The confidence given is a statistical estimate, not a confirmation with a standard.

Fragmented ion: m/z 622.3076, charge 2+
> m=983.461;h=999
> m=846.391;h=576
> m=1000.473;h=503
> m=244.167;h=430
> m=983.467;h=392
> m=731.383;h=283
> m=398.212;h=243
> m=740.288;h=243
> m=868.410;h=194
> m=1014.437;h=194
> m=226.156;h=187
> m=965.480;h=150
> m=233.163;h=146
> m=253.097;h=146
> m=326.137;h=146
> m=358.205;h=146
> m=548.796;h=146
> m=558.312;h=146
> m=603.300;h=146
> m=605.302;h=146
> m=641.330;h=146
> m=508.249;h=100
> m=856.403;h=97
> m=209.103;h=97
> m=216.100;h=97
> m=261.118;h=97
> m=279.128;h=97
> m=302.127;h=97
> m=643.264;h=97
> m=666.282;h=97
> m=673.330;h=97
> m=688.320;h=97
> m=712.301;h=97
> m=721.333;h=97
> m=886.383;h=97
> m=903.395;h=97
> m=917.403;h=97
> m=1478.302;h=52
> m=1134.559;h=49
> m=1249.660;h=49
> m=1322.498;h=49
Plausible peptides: {"FIHDQSSANPK": 0.99}
Modifications: none
Elemental formula: C54H82N16O18
Calculated monoisotopic mass: 1242.5993 Da
Bonds covered: 6 of 10
Residues whose order the peaks leave open: F1-I2, S6-A8, P10-K11
Explained peaks: 983.461 y9, 846.391 y8, 244.167 y2, 731.383 y7, 398.212 b3, 868.410 b8-H2O, 226.156 y2-H2O, 233.163 a2, 358.205 y3, 603.300 y6

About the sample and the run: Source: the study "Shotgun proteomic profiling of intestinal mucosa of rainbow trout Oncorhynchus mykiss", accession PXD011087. The sample under study is from Oncorhynchus mykiss. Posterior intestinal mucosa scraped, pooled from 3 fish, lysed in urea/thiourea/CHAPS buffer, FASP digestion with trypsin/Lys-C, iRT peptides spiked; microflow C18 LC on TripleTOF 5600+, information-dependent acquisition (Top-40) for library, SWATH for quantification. Sample details: material: posterior intestinal mucosa; treatment: Yersinia ruckeri biotype 2 (A7959-11) bath exposure; time: 3 days post exposure; extract: FASP tryptic digest. The protease here was trypsin. Spectra from TripleTOF 5600.